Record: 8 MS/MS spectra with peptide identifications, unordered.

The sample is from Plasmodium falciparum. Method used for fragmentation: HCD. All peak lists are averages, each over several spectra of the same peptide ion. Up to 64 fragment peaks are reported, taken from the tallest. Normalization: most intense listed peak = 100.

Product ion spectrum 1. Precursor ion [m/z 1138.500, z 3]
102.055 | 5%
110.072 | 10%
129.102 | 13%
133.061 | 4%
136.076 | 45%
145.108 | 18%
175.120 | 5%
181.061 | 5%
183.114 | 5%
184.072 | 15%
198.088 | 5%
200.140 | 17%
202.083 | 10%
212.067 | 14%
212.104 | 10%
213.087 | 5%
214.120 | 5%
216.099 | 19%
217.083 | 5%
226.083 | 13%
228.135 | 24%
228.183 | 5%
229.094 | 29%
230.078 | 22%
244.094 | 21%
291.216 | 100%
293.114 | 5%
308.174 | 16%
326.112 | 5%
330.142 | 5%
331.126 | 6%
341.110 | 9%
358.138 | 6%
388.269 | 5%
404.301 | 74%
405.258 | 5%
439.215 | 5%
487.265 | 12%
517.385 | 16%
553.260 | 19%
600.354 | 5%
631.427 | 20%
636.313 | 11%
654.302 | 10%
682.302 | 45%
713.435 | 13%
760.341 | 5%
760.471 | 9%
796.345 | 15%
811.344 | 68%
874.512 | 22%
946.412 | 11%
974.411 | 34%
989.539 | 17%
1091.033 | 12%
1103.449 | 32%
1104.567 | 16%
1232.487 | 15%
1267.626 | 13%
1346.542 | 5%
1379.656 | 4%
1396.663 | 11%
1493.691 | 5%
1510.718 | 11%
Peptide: (itraq4)-YMNEEYEENDTNNINEYDDNENILK(itraq4), probability 99%
Interpreted peaks:
immonium E: 102.055
immonium Y: 136.076
whole tag: 145.108
internal TN-H2O: 198.088
internal NI-CO: 200.140
internal ND-CO: 202.083
internal TN: 216.099
internal DT: 217.083
internal NE-H2O: 226.083
internal NI: 228.135
internal NN: 229.094
internal ND: 230.078
internal NE: 244.094
y1: 291.216
internal EY: 293.114
b1: 308.174
internal TNN: 330.142
internal NDT: 331.126
internal NEN: 358.138
y2: 404.301
b2: 439.215
y3: 517.385
b3: 553.260
y4: 631.427
a4: 654.302
b4: 682.302
y5: 760.471
b5: 811.344
y6: 874.512
a6: 946.412
b6: 974.411
y7: 989.539
b7: 1103.449
y8: 1104.567
b8: 1232.487
y9: 1267.626
b9: 1346.542
y10-NH3: 1379.656
y10: 1396.663
y11-NH3: 1493.691
y11: 1510.718

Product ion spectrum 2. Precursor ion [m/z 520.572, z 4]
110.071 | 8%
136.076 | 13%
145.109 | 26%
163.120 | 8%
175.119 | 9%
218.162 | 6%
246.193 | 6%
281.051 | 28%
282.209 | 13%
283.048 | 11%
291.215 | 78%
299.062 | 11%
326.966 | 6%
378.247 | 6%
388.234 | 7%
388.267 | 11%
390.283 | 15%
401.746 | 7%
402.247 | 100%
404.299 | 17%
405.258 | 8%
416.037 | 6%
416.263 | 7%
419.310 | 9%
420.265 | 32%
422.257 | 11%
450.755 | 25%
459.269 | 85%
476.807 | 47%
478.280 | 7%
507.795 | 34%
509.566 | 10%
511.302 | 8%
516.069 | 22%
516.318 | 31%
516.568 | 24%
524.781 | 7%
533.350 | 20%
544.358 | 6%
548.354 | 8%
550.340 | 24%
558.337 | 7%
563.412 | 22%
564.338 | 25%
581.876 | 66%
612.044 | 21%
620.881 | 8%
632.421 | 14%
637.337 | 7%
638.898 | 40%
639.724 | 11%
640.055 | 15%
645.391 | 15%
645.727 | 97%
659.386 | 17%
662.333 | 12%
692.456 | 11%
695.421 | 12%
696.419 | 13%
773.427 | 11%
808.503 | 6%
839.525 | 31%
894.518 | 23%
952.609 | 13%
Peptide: (itraq4)-TGIK(itraq4)DNPLIFEK(itraq4)K(itraq4), probability 99%
Interpreted peaks:
whole tag: 145.109
a1: 218.162
y2^2: 282.209
y1: 291.215
internal K(itraq4)D: 388.234
b5^2: 402.247
b3: 416.263
y4^2: 420.265
b6-NH3^2: 450.755
b6^2: 459.269
y5^2: 476.807
b7^2: 507.795
prec-H2O^4: 516.069
prec-NH3^4: 516.318
prec-NH3^4 M+1: 516.568
y6^2: 533.350
internal GIK(itraq4)D: 558.337
y2: 563.412
b8^2: 564.338
y7^2: 581.876
y12^3: 612.044
b9^2: 620.881
y8^2: 638.898
y3: 692.456
y4: 839.525
y5: 952.609

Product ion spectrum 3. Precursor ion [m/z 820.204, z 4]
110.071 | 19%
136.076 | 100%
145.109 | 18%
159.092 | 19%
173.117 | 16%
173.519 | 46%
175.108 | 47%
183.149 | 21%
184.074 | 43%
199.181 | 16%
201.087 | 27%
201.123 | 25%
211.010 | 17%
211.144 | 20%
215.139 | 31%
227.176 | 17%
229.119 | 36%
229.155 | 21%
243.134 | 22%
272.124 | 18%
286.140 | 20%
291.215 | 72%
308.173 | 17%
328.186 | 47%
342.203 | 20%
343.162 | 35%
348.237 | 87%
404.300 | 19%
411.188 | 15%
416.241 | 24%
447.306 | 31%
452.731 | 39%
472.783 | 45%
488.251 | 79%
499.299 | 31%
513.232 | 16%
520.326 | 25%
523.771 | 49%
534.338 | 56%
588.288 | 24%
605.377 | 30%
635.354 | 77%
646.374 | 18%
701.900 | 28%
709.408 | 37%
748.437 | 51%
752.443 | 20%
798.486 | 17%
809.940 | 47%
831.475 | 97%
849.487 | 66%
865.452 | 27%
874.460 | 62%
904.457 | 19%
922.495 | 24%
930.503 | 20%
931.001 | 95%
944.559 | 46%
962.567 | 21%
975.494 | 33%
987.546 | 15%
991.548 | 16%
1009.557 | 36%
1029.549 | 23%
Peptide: (itraq4)-YIVDLTLLDNIIESETK(itraq4)YNFASVGK(itraq4), probability 99%
Interpreted peaks:
immonium Y: 136.076
whole tag: 145.109
internal LL-CO: 199.181
internal DL-CO: 201.123
internal LT: 215.139
internal LL: 227.176
internal DL: 229.119
internal IE: 243.134
y1: 291.215
b1: 308.173
internal IVD: 328.186
internal LLD: 342.203
internal LDN: 343.162
y2: 348.237
y3: 447.306
b3: 520.326
y4: 534.338
y5: 605.377
b4: 635.354
y10^2: 701.900
b5: 748.437
y6: 752.443
y12^2: 809.940
b6-H2O: 831.475
b6: 849.487
y13-H2O^2: 865.452
y13^2: 874.460
y14-NH3^2: 922.495
y14^2: 931.001
b7-H2O: 944.559
b7: 962.567
y15^2: 987.546
y8: 1029.549

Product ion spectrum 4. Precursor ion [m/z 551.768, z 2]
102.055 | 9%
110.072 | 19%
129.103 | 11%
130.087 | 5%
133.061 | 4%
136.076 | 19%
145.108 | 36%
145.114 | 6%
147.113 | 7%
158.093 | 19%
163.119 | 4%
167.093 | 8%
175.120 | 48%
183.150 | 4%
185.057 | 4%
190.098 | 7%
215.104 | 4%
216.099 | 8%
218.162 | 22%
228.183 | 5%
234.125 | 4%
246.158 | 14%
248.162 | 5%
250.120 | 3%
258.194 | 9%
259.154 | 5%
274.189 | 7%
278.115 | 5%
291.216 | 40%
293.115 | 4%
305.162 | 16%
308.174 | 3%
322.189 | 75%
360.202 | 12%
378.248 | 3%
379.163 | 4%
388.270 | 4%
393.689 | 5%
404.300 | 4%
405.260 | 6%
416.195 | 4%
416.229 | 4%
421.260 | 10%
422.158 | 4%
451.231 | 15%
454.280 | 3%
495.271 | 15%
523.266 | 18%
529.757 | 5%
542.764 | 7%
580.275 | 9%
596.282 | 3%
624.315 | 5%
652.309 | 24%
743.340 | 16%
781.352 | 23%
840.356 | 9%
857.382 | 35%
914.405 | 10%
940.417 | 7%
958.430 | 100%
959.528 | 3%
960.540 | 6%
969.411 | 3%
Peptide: (itraq4)-TNYEEFR, probability 99%
Interpreted peaks:
immonium E: 102.055
immonium Y: 136.076
whole tag: 145.108
y1-NH3: 158.093
y1: 175.120
a1: 218.162
b1: 246.158
internal NY-CO: 250.120
internal NY: 278.115
internal YE: 293.115
y2-NH3: 305.162
y2: 322.189
b2: 360.202
internal YEE: 422.158
y3: 451.231
a3: 495.271
b3: 523.266
prec-H2O^2: 542.764
y4: 580.275
a4: 624.315
b4: 652.309
y5: 743.340
b5: 781.352
y6-NH3: 840.356
y6: 857.382

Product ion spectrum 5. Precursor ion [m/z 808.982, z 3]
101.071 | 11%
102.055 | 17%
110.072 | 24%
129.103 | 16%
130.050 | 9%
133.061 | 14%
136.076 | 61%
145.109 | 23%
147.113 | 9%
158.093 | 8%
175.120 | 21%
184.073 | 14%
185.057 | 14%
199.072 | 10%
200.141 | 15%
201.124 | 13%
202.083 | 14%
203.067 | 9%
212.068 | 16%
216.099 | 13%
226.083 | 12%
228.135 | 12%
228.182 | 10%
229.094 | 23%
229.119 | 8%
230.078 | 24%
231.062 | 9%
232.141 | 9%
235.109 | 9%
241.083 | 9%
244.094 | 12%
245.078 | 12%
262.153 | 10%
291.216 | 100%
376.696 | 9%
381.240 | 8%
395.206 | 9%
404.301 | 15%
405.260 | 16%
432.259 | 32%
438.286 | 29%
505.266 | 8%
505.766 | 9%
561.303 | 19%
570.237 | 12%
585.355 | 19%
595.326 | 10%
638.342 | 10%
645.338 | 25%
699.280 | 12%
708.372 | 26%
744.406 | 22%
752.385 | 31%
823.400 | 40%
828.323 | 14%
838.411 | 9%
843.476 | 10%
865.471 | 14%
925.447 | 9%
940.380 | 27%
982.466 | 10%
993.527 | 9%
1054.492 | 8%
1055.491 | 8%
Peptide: (itraq4)-YM(ox)DEENDQES(ph)DDEFFK(itraq4), probability 90%
Interpreted peaks:
immonium Q: 101.071
immonium E: 102.055
immonium Y: 136.076
whole tag: 145.109
y1: 291.216
y2: 438.286
b3: 570.237
y3: 585.355
b4: 699.280
b5: 828.323

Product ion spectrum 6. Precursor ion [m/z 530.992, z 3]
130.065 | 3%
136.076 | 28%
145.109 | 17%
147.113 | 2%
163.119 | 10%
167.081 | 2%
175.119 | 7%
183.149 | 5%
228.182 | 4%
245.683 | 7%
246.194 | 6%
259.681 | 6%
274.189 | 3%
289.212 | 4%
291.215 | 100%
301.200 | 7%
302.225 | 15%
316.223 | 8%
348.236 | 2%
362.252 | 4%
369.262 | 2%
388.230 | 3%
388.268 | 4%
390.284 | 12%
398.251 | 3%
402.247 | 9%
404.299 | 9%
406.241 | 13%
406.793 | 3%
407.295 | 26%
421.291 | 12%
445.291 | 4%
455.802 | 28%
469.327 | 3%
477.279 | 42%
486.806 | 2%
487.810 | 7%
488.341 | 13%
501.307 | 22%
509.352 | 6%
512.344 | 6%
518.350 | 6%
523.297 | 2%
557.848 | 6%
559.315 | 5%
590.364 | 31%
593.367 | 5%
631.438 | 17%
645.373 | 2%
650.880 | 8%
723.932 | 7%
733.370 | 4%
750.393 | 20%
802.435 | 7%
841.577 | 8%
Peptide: (itraq4)-TK(itraq4)LPIC(cam)LADK(itraq4), probability 99%
Interpreted peaks:
whole tag: 145.109
b2^2: 259.681
y1-NH3: 274.189
y1: 291.215
b3^2: 316.223
y2-H2O: 388.230
y2: 406.241
b5^2: 421.291
y3: 477.279
b6^2: 501.307
b2: 518.350
b7^2: 557.848
y4: 590.364
b8^2: 593.367
b3: 631.438
b9^2: 650.880
y5-NH3: 733.370
y5: 750.393
b5: 841.577

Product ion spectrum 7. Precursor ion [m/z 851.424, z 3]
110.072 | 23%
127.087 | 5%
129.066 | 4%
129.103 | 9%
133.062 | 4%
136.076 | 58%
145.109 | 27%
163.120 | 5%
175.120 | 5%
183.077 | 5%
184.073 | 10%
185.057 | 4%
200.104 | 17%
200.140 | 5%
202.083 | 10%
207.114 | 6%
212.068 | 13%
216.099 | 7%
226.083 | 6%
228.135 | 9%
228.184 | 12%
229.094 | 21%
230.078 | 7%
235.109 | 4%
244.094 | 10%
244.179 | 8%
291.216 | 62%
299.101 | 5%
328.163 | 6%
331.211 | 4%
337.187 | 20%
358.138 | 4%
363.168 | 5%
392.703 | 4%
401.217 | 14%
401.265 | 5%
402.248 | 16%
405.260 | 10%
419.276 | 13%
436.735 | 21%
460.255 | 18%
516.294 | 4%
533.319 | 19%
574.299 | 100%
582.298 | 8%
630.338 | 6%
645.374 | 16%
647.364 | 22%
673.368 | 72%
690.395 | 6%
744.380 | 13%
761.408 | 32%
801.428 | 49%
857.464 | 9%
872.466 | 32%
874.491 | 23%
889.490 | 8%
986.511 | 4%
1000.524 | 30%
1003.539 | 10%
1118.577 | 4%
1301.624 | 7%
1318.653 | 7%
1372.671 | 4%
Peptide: (itraq4)-VSENVQAQYASNNELNNNQK(itraq4), probability 99%
Interpreted peaks:
immonium Y: 136.076
whole tag: 145.109
internal SN-H2O: 184.073
internal QA: 200.104
internal VQ-CO: 200.140
internal SN: 202.083
internal YA-CO: 207.114
internal EN-CO: 216.099
internal EN-H2O: 226.083
internal VQ: 228.135
internal NN: 229.094
internal YA: 235.109
internal EN: 244.094
b1: 244.179
y1: 291.216
internal QAQ: 328.163
b2: 331.211
internal NNE: 358.138
internal AQY: 363.168
y2-H2O: 401.265
y2-NH3: 402.248
y2: 419.276
b3: 460.255
y3-NH3: 516.294
y3: 533.319
b4: 574.299
y4-NH3: 630.338
a5: 645.374
y4: 647.364
b5: 673.368
y5-NH3: 744.380
y5: 761.408
b6: 801.428
y6-NH3: 857.464
b7: 872.466
y6: 874.491
y7-NH3: 986.511
b8: 1000.524
y7: 1003.539
y10-NH3: 1301.624
y10: 1318.653
y11-NH3: 1372.671

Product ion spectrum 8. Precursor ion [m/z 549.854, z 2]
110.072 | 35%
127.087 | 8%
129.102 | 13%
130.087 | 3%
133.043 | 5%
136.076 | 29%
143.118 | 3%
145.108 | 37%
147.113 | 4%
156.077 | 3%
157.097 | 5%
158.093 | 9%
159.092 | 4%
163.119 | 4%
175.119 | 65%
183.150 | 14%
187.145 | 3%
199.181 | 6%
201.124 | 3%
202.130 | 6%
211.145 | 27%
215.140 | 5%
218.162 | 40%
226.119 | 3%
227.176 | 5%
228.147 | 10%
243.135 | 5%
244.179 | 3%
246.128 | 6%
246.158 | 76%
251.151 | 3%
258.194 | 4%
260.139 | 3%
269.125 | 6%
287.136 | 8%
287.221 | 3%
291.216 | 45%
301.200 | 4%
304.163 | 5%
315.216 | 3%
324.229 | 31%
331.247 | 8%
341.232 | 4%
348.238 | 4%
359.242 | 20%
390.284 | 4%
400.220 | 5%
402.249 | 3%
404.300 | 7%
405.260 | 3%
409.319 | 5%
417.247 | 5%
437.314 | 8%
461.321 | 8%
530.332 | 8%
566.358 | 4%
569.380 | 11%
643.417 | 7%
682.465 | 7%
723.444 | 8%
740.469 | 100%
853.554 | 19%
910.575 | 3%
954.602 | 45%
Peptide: (itraq4)-TIPLLIER, probability 99%
Interpreted peaks:
whole tag: 145.108
y1-NH3: 158.093
y1: 175.119
internal IP-CO: 183.150
internal LL-CO: 199.181
internal IP: 211.145
internal IE-CO: 215.140
a1: 218.162
internal LL: 227.176
internal IE: 243.135
b1: 246.158
y2-NH3: 287.136
y2: 304.163
internal IPL: 324.229
a2: 331.247
b2-H2O: 341.232
b2: 359.242
y3-NH3: 400.220
y3: 417.247
internal IPLL: 437.314
y4: 530.332
internal PLLIE: 566.358
b4: 569.380
y5: 643.417
b5: 682.465
y6-NH3: 723.444
y6: 740.469
y7: 853.554